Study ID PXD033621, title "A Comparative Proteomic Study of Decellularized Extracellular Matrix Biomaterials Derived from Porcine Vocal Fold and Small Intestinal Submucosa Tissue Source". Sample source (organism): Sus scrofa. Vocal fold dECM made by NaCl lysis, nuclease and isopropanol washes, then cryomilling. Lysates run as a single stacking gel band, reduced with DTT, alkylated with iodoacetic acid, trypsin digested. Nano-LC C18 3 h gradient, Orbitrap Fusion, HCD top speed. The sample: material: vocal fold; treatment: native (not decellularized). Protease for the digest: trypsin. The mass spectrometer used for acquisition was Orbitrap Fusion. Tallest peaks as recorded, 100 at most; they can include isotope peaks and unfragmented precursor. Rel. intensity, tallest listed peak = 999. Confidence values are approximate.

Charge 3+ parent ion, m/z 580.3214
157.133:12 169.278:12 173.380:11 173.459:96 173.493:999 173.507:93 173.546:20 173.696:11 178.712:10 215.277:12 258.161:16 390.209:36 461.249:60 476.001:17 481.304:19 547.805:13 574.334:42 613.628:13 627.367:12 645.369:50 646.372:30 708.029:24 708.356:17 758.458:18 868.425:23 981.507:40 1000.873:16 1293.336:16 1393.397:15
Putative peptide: WVGGPEIELIAIATGGR (confidence 90%)
Modifications: none; Elemental formula: C79H127N21O23; Precursor error: +0.6 ppm; Explained intensity: 18%; Bond coverage: 6 of 16; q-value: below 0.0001; Measured neutral mass: 1737.942 Da; Stretches of unproven order: W1-E8, T14-R17
Matched peaks:
390.209 → y4
461.249 → y5
574.334 → y6
645.369 → y7
758.458 → y8
868.425 → b8
981.507 → b9
258.161 → a2
646.372 → y7 M+1